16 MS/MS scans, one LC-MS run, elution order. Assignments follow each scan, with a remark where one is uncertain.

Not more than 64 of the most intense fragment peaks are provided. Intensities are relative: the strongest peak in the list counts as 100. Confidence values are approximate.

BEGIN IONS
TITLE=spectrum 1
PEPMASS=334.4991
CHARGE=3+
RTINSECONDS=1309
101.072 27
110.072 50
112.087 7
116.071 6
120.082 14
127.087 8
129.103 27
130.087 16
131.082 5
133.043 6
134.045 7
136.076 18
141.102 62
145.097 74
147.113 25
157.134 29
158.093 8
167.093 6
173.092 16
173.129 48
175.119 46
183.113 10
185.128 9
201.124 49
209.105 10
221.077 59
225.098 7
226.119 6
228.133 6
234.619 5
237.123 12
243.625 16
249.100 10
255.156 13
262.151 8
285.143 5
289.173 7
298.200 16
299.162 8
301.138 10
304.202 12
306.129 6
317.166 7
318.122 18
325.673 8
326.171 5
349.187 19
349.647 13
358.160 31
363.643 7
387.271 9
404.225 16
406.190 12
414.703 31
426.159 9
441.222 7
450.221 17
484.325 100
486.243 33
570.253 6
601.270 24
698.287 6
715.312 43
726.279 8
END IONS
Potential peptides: {"TALNDHSSR with an M+1 precursor": "99%"}
Share of listed intensity explained: 39%
Cleavages seen: 8 of 8
Measured neutral mass: 1000.475 Da (M+1 peak)
Residues whose order the peaks leave open: none
Annotation:
* 110.072 = immonium H
* 112.087 = immonium R-NH3
* 145.097 = a2
* 158.093 = y1-NH3
* 173.092 = b2
* 175.119 = y1
* 234.619 = y4-H2O++
* 243.625 = y4++
* 262.151 = y2
* 301.138 = y5++
* 349.187 = y3
* 349.647 = y6-NH3++
* 358.160 = y6++
* 406.190 = y7-NH3++
* 414.703 = y7++
* 450.221 = y8++
* 486.243 = y4
* 601.270 = y5
* 698.287 = y6-NH3
* 715.312 = y6

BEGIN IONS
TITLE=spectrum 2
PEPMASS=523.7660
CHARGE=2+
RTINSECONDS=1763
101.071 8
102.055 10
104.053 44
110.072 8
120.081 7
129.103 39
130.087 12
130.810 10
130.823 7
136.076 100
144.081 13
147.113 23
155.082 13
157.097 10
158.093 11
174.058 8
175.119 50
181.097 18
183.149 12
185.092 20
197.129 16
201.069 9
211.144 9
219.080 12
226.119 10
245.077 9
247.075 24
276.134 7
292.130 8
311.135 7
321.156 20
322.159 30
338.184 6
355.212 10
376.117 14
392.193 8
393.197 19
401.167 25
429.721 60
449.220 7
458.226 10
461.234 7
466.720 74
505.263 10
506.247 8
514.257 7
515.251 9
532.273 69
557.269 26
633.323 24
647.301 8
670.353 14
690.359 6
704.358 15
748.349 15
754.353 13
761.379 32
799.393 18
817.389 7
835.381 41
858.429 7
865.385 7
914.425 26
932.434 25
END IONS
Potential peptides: {"IPSTDPSSNK with an M+1 precursor": "99%"}
Share of listed intensity explained: 33%
Cleavages seen: 6 of 9
Measured neutral mass: 1045.517 Da (M+1 peak)
Residues whose order the peaks leave open: P6-N9
Annotation:
* 129.103 = y1-H2O
* 130.087 = y1-NH3
* 147.113 = y1
* 183.149 = a2
* 211.144 = b2
* 401.167 = int(PSTD)
* 466.720 = y9++
* 514.257 = b5
* 515.251 = y5-NH3
* 532.273 = y5
* 647.301 = y6
* 748.349 = y7
* 835.381 = y8
* 914.425 = y9-H2O
* 932.434 = y9

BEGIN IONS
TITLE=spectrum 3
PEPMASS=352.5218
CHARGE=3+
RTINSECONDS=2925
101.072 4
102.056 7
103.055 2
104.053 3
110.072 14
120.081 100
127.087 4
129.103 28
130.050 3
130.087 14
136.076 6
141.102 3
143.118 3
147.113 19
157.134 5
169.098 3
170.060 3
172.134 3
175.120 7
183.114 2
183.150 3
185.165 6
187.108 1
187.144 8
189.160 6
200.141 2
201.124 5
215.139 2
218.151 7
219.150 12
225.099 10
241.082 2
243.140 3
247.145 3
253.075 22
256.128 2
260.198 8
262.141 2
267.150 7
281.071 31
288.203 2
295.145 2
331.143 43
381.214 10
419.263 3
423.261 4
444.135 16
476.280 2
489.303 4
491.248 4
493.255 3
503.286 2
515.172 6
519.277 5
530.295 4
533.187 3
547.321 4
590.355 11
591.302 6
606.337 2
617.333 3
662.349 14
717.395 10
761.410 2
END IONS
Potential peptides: {"FFVDQSK[Carbamidomethyl]K": "70%"}
Measured neutral mass: 1054.544 Da
Annotation:
* 101.072 = immonium Q
* 120.081 = immonium F
* 129.103 = y1-H2O
* 130.087 = y1-NH3
* 147.113 = y1
* 267.150 = a2
* 295.145 = b2
* 381.214 = y6++
* 419.263 = y3
* 530.295 = y4-NH3
* 547.321 = y4
* 662.349 = y5
* 761.410 = y6

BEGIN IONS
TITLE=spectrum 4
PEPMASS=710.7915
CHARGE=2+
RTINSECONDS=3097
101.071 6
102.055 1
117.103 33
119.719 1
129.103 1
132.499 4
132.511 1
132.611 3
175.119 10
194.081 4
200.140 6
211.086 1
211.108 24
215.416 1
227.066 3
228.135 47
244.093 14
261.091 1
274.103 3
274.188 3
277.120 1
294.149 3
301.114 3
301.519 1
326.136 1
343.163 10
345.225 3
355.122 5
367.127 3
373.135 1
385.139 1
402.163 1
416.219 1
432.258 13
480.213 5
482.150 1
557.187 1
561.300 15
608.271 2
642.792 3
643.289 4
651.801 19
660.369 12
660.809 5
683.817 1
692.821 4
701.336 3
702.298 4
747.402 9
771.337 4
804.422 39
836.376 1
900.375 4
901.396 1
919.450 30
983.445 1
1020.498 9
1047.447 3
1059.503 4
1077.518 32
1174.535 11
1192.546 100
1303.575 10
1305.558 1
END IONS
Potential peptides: {"EDQFEYQGEM[Oxidation]K with an M+1 precursor": "90%"}
Share of listed intensity explained: 8%
Cleavages seen: 6 of 10
Protein's organism: Gallus gallus
Measured neutral mass: 1419.568 Da (M+1 peak)
Residues whose order the peaks leave open: E1-Q3, G8-E9, M10-K11
Annotation:
* 101.071 = immonium Q
* 102.055 = a1
* 129.103 = y1-H2O
* 227.066 = b2-H2O
* 277.120 = y2-NH3
* 294.149 = y2
* 355.122 = b3-H2O
* 373.135 = b3
* 480.213 = y4
* 608.271 = y5
* 771.337 = y6
* 836.376 = y7-CH4SO
* 900.375 = y7
* 983.445 = y8-CH4SO
* 1047.447 = y8

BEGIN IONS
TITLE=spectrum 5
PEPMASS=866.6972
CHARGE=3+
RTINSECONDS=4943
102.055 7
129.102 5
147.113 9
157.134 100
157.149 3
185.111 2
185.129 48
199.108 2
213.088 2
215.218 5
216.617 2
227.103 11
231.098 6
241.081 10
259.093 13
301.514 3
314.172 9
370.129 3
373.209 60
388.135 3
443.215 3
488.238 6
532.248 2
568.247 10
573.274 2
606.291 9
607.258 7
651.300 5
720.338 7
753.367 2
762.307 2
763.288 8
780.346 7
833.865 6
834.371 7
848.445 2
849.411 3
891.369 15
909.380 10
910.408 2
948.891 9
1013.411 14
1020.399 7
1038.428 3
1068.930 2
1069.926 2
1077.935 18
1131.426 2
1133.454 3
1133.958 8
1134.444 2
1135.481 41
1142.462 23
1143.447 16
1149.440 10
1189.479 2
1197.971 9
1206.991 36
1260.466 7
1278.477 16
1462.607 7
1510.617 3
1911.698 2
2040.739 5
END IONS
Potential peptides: {"AIEEEEDDRPYDPEEEYDPEK with an M+1 precursor": "99%"}
Share of listed intensity explained: 80%
Cleavages seen: 16 of 20
Protein's organism: Gallus gallus
Measured neutral mass: 2597.070 Da (M+1 peak)
Residues whose order the peaks leave open: A1-I2, P10-D12, P19-E20
Annotation:
* 102.055 = immonium E
* 129.102 = y1-H2O
* 147.113 = y1
* 157.134 = a2
* 185.129 = b2
* 199.108 = int(PE-CO)
* 213.088 = int(DP)
* 227.103 = int(PE)
* 231.098 = int(EE-CO)
* 241.081 = int(EE-H2O)
* 259.093 = int(EE)
* 314.172 = b3
* 373.209 = y3
* 388.135 = int(EEE)
* 443.215 = b4
* 488.238 = y4
* 568.247 = y9++
* 651.300 = y5
* 780.346 = y6
* 833.865 = y13++
* 834.371 = y13++ isotope
* 891.369 = y14++
* 909.380 = y7
* 948.891 = y15++
* 1013.411 = y16++
* 1020.399 = y8-H2O
* 1038.428 = y8
* 1068.930 = y17-H2O++
* 1077.935 = y17++
* 1133.454 = y18-H2O++
* 1133.958 = y18-NH3++
* 1135.481 = y9
* 1142.462 = y18++
* 1197.971 = y19-H2O++
* 1206.991 = y19++
* 1462.607 = b12
* 1510.617 = y12

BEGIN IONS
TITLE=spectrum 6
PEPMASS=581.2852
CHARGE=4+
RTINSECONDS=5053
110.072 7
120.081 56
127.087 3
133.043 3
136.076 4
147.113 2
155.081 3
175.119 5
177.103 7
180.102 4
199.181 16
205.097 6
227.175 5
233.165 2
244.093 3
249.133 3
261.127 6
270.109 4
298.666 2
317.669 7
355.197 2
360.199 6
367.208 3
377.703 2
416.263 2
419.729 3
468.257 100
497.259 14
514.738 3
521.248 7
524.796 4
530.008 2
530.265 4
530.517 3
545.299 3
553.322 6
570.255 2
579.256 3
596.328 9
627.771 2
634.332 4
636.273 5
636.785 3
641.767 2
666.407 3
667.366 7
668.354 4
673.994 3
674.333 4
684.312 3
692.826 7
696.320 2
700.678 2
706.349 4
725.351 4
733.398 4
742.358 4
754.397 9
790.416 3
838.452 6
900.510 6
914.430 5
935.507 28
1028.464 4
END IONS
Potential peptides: {"FGPGTQHLVLNENC[Carbamidomethyl]SAVHNAR with an M+1 precursor": "98%"}
Share of listed intensity explained: 46%
Cleavages seen: 15 of 20
Protein's organism: Gallus gallus
Measured neutral mass: 2321.112 Da (M+1 peak)
Residues whose order the peaks leave open: F1-G2, G4-H7, N19-A20
Annotation:
* 110.072 = immonium H
* 120.081 = immonium F
* 127.087 = int(GP-CO)
* 133.043 = immonium C(cam)
* 155.081 = int(GP)
* 175.119 = y1
* 177.103 = a2
* 205.097 = b2
* 244.093 = int(NE)
* 249.133 = y4++
* 298.666 = y5++
* 360.199 = y3
* 377.703 = y7++
* 497.259 = y4
* 514.738 = y9++
* 521.248 = int(PGTQH)
* 570.255 = y10-H2O++
* 579.256 = y10++
* 596.328 = y5
* 627.771 = y11-NH3++
* 634.332 = int(PGTQHL)
* 636.273 = y11++
* 667.366 = y6
* 673.994 = y18+++
* 674.333 = y18+++ isotope
* 684.312 = y12-NH3++
* 692.826 = y12++
* 706.349 = y19+++
* 725.351 = b7
* 742.358 = y13++
* 754.397 = y7
* 914.430 = y8
* 1028.464 = y9

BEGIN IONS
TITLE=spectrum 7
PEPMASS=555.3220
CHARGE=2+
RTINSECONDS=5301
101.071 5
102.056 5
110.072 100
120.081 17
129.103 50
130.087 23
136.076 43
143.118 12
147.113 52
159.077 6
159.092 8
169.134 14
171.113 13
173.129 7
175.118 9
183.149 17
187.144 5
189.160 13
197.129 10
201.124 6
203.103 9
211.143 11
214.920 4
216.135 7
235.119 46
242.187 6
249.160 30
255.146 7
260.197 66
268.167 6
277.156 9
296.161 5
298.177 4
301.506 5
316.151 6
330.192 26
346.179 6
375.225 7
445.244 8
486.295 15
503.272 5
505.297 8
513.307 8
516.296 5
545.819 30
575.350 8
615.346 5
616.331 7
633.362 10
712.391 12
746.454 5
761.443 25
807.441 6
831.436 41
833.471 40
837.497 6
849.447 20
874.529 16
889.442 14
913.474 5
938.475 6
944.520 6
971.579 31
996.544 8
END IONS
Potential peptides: {"HPLSVTVDLK with an M+1 precursor": "99%"}
Share of listed intensity explained: 60%
Cleavages seen: 6 of 9
Measured neutral mass: 1108.629 Da (M+1 peak)
Residues whose order the peaks leave open: S4-V7
Annotation:
* 110.072 = immonium H
* 129.103 = y1-H2O
* 130.087 = y1-NH3
* 147.113 = y1
* 173.129 = int(LS-CO)
* 183.149 = int(PL-CO)
* 201.124 = int(LS)
* 211.143 = int(PL)
* 235.119 = b2
* 242.187 = y2-H2O
* 260.197 = y2
* 298.177 = int(PLS)
* 316.151 = int(TVD)
* 330.192 = b3-H2O
* 375.225 = y3
* 486.295 = y9++
* 516.296 = b5-H2O
* 545.819 = parent-H2O++
* 761.443 = y7
* 831.436 = b8-H2O
* 849.447 = b8
* 874.529 = y8
* 944.520 = b9-H2O
* 971.579 = y9

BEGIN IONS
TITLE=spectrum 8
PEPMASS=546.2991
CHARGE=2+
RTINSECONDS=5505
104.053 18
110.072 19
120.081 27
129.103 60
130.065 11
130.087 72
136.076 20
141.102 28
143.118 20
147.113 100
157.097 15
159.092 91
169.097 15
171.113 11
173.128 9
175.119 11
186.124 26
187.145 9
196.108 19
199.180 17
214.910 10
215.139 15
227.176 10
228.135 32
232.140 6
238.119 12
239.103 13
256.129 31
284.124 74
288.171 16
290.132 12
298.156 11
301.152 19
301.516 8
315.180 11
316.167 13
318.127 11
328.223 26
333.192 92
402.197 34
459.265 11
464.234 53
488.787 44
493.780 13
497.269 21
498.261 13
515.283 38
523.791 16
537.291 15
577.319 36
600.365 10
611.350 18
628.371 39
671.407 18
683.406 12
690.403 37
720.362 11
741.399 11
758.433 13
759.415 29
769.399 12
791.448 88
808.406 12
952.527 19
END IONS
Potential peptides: {"DK[Carbamidomethyl]TIIMWK": "65%", "[Carbamidomethyl]-DKTIIMWK": "5%"}
Measured neutral mass: 1090.584 Da
Annotation for the leading candidate:
* 104.053 = immonium M
* 129.103 = y1-H2O
* 130.087 = y1-NH3
* 147.113 = y1
* 159.092 = immonium W
* 187.145 = int(TI-CO)
* 199.180 = int(II-CO)
* 215.139 = int(TI)
* 227.176 = int(II)
* 284.124 = b2-NH3
* 290.132 = int(MW-CO)
* 301.152 = b2
* 315.180 = y2-H2O
* 316.167 = y2-NH3
* 318.127 = int(MW)
* 328.223 = int(TII)
* 333.192 = y2
* 402.197 = b3
* 459.265 = int(TIIM)
* 464.234 = y3
* 488.787 = y7++
* 497.269 = b4-H2O
* 498.261 = b4-NH3
* 515.283 = b4
* 537.291 = parent-H2O++
* 577.319 = y4
* 611.350 = b5-NH3
* 628.371 = b5
* 690.403 = y5
* 741.399 = b6-H2O
* 759.415 = b6
* 791.448 = y6

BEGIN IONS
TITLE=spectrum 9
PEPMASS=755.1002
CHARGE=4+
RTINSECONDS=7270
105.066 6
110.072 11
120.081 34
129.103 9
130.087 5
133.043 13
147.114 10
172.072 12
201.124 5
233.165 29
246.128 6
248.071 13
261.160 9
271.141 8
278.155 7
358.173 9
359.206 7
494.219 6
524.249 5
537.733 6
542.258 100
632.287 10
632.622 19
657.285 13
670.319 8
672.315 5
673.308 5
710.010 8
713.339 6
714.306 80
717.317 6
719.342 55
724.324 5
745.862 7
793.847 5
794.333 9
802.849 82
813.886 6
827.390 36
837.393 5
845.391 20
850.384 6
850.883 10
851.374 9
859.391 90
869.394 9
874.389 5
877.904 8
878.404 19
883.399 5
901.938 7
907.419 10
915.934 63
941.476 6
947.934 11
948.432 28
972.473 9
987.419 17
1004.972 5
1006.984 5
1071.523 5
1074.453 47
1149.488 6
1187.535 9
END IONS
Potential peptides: {"GNVANPHTSHC[Carbamidomethyl]LGSGDILISC[Carbamidomethyl]LGDPSGN[Ammonia-loss]GK": "70%"}
Measured neutral mass: 3016.372 Da
Annotation:
* 110.072 = immonium H
* 129.103 = y1-H2O
* 130.087 = y1-NH3
* 133.043 = immonium C(cam)
* 147.114 = y1
* 172.072 = b2
* 201.124 = int(IS)
* 248.071 = int(SC[Carbamidomethyl])
* 271.141 = b3
* 358.173 = y4
* 494.219 = y10++
* 524.249 = y6-H2O
* 537.733 = y11++
* 542.258 = y6
* 657.285 = y7
* 673.308 = b13++
* 714.306 = y8
* 793.847 = b16-H2O++
* 794.333 = b16-NH3++
* 802.849 = b16++
* 827.390 = y9
* 850.384 = b17-H2O++
* 850.883 = b17-NH3++
* 859.391 = b17++
* 907.419 = b18-NH3++
* 915.934 = b18++
* 972.473 = b19++
* 987.419 = y10
* 1006.984 = b20-H2O++
* 1074.453 = y11
* 1187.535 = y12

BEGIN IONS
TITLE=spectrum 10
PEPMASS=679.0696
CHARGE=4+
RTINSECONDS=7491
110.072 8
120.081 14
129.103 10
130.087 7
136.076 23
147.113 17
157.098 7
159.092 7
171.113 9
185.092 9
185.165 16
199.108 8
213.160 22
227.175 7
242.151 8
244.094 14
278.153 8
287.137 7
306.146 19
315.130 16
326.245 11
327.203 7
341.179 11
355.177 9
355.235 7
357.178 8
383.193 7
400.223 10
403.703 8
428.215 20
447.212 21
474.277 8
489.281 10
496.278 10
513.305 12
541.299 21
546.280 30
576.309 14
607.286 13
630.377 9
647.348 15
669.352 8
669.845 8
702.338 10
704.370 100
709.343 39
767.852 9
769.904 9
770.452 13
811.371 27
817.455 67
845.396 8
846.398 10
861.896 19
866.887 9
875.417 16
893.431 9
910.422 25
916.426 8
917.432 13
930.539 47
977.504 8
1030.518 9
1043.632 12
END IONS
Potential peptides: {"ATHHVYPSPTSMDDDEWLRPVMK with an M+1 precursor": "99%"}
Share of listed intensity explained: 35%
Cleavages seen: 13 of 22
Protein's organism: Gallus gallus
Measured neutral mass: 2712.249 Da (M+1 peak)
Residues whose order the peaks leave open: A1-H4, D13-L18, P20-V21
Annotation:
* 110.072 = immonium H
* 129.103 = y1-H2O
* 130.087 = y1-NH3
* 136.076 = immonium Y
* 147.113 = y1
* 159.092 = immonium W
* 278.153 = y2
* 355.177 = b6++
* 383.193 = int(PSPT)
* 403.703 = b7++
* 447.212 = b4
* 474.277 = y4
* 546.280 = b5
* 607.286 = y15+++
* 630.377 = y5
* 702.338 = y11++
* 709.343 = b6
* 767.852 = y12++
* 811.371 = y13++
* 861.896 = y14++
* 875.417 = b8-H2O
* 893.431 = b8
* 910.422 = y15++

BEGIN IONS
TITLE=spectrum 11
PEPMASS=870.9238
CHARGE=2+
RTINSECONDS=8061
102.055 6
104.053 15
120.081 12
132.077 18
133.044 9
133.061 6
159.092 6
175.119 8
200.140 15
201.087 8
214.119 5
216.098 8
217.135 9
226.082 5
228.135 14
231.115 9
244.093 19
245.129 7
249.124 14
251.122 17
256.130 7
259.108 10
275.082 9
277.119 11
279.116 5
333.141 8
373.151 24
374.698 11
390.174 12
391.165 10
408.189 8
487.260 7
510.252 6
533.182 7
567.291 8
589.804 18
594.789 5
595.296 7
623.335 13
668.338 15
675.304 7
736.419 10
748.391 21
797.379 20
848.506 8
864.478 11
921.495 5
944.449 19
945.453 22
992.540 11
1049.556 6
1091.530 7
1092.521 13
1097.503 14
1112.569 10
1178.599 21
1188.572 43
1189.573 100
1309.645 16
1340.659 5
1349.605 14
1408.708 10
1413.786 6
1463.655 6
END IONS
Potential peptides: {"MLGAHILGAGAGEMVNEA": "99%"}
Share of listed intensity explained: 22%
Cleavages seen: 11 of 17
Measured neutral mass: 1739.833 Da
Termini: one end was not made by the enzyme
Residues whose order the peaks leave open: M1-L2, G3-H5, G8-A9, N16-A18
Annotation:
* 102.055 = immonium E
* 104.053 = immonium M
* 201.087 = y2-H2O
* 217.135 = a2
* 245.129 = b2
* 333.141 = y3
* 510.252 = b5
* 589.804 = b13++
* 623.335 = b6
* 736.419 = b7
* 864.478 = b9
* 921.495 = b10
* 992.540 = b11
* 1049.556 = b12
* 1178.599 = b13
* 1309.645 = b14
* 1408.708 = b15

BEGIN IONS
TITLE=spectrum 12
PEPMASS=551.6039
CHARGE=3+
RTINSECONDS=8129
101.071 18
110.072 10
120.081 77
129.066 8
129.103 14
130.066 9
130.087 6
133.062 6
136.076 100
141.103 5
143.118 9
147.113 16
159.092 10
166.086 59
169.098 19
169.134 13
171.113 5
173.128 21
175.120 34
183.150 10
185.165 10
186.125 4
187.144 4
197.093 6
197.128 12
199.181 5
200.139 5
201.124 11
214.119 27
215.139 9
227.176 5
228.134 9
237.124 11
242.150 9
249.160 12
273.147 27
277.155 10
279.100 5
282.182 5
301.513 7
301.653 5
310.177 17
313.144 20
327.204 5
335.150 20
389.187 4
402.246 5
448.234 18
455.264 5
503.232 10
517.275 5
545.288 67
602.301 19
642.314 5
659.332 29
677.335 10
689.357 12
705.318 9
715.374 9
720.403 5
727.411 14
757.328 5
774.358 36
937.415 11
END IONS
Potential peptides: {"VNLQM[Oxidation]IYDNPLC[Carbamidomethyl]R with an M+1 precursor": "99%"}
Share of listed intensity explained: 53%
Cleavages seen: 11 of 12
Measured neutral mass: 1651.790 Da (M+1 peak)
Residues whose order the peaks leave open: V1-N2
Annotation:
* 101.071 = immonium Q
* 136.076 = immonium Y
* 175.120 = y1
* 186.125 = a2
* 197.093 = b2-NH3
* 200.139 = int(NL-CO)
* 214.119 = b2
* 228.134 = int(NL)
* 242.150 = int(LQ)
* 249.160 = int(IY-CO)
* 273.147 = y4++
* 277.155 = int(IY)
* 279.100 = int(YD)
* 310.177 = b3-NH3
* 327.204 = b3
* 335.150 = y2
* 389.187 = int(LQM[Oxidation])
* 448.234 = y3
* 455.264 = b4
* 503.232 = int(NLQM[Oxidation])
* 545.288 = y4
* 602.301 = b5
* 659.332 = y5
* 715.374 = b6
* 757.328 = y6-NH3
* 774.358 = y6
* 937.415 = y7

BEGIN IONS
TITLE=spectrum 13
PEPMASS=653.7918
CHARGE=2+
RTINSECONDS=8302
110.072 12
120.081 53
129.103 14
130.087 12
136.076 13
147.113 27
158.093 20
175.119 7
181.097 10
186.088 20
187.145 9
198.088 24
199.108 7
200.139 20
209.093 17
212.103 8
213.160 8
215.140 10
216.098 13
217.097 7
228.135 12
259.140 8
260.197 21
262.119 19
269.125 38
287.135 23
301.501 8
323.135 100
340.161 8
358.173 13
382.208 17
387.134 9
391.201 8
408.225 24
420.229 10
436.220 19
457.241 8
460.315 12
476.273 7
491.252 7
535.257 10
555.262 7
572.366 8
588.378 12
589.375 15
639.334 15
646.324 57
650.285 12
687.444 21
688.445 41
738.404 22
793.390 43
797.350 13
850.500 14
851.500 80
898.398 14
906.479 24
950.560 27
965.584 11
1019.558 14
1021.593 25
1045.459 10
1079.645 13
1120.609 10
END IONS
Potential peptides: {"FNFTFN[Deamidated]C[Carbamidomethyl]DIK": "98%"}
Share of listed intensity explained: 17%
Cleavages seen: 7 of 9
Protein's organism: Gallus gallus
Measured neutral mass: 1305.569 Da
Residues whose order the peaks leave open: F1-N2, C7-D8
Annotation:
* 120.081 = immonium F
* 129.103 = y1-H2O
* 130.087 = y1-NH3
* 147.113 = y1
* 260.197 = y2
* 262.119 = b2
* 535.257 = y4
* 650.285 = y5
* 797.350 = y6
* 898.398 = y7
* 1045.459 = y8

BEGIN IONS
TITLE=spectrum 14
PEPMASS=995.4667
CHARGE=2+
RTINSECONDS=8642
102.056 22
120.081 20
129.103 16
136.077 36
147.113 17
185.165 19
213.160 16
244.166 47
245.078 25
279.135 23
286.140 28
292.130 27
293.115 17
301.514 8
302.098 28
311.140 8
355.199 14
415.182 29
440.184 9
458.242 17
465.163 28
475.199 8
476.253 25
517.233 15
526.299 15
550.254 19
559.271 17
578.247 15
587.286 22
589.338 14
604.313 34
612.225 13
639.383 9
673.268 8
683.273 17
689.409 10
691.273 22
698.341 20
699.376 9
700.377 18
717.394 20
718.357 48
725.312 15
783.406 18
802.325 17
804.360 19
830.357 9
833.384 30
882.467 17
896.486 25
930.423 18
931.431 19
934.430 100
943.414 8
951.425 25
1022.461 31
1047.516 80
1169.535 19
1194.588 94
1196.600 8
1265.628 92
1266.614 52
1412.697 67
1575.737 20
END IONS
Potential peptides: {"IGDEYFAFITDC[Carbamidomethyl]K[Carbamidomethyl]EPK": "75%"}
Measured neutral mass: 1988.919 Da
Annotation:
* 102.056 = immonium E
* 120.081 = immonium F
* 129.103 = y1-H2O
* 136.077 = immonium Y
* 147.113 = y1
* 244.166 = y2
* 245.078 = int(DE)
* 286.140 = b3
* 293.115 = int(EY)
* 302.098 = int(GDE)
* 311.140 = int(YF)
* 355.199 = y3-H2O
* 415.182 = b4
* 440.184 = int(EYF)
* 465.163 = int(GDEY)
* 475.199 = int(C[Carbamidomethyl]K[Carbamidomethyl]E)
* 550.254 = a5
* 578.247 = b5
* 698.341 = y11-NH3++
* 718.357 = y5
* 725.312 = b6
* 833.384 = y6
* 930.423 = y15-NH3++
* 934.430 = y7
* 943.414 = b8
* 1047.516 = y8
* 1194.588 = y9
* 1265.628 = y10
* 1412.697 = y11
* 1575.737 = y12

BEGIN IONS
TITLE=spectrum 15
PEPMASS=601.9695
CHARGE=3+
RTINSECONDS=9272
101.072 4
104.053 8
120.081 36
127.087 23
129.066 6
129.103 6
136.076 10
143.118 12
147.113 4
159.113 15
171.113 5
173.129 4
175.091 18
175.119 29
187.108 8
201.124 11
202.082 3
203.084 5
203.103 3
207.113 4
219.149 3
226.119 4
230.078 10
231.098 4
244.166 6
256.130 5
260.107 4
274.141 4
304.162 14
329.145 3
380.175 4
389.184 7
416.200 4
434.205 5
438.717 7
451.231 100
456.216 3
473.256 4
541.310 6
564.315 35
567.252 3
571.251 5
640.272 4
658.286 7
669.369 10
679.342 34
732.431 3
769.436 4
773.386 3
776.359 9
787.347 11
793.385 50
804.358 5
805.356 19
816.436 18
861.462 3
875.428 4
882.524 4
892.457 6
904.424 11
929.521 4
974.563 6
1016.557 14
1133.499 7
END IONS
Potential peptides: {"AGDDAYETVLHIQFPK": "50%"}
Measured neutral mass: 1802.887 Da
Annotation:
* 101.072 = a2
* 120.081 = immonium F
* 129.066 = b2
* 129.103 = y1-H2O
* 136.076 = immonium Y
* 147.113 = y1
* 244.166 = y2
* 769.436 = y6
* 882.524 = y7

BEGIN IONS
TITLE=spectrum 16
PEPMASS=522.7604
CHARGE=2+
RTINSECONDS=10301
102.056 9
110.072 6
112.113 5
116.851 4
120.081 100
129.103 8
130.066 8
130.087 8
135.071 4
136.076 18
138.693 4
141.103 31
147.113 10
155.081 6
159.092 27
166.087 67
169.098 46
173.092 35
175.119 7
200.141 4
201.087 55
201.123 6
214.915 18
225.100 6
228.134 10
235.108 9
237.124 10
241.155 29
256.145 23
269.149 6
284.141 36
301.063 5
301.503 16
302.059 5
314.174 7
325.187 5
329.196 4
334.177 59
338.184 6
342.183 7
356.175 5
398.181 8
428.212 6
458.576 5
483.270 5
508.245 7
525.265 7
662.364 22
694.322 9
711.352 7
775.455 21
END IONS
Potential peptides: {"AELNPWPAF": "99%"}
Share of listed intensity explained: 68%
Cleavages seen: 7 of 8
Measured neutral mass: 1043.506 Da
Termini: one end was not made by the enzyme
Residues whose order the peaks leave open: A1-E2
Annotation:
* 102.056 = immonium E
* 120.081 = immonium F
* 141.103 = int(PA-CO)
* 159.092 = immonium W
* 166.087 = y1
* 169.098 = int(PA)
* 173.092 = a2
* 200.141 = int(LN-CO)
* 201.087 = b2
* 228.134 = int(LN)
* 237.124 = y2
* 256.145 = int(PW-CO)
* 284.141 = int(PW)
* 314.174 = b3
* 325.187 = int(LNP)
* 334.177 = y3
* 398.181 = int(NPW)
* 428.212 = b4
* 508.245 = b5-NH3
* 525.265 = b5
* 694.322 = b6-NH3
* 711.352 = b6

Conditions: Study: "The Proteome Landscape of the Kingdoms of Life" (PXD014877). Automated in-StageTip (PreOmics iST) lysis, reduction and alkylation at 95 °C, trypsin/LysC digestion; eukaryotic peptides fractionated into 8 high-pH reversed-phase fractions; nanoLC on uPAC micropillar columns, label-free DDA on Q Exactive HF-X. Protease for the digest: trypsin. Note that fragmentation was by HCD.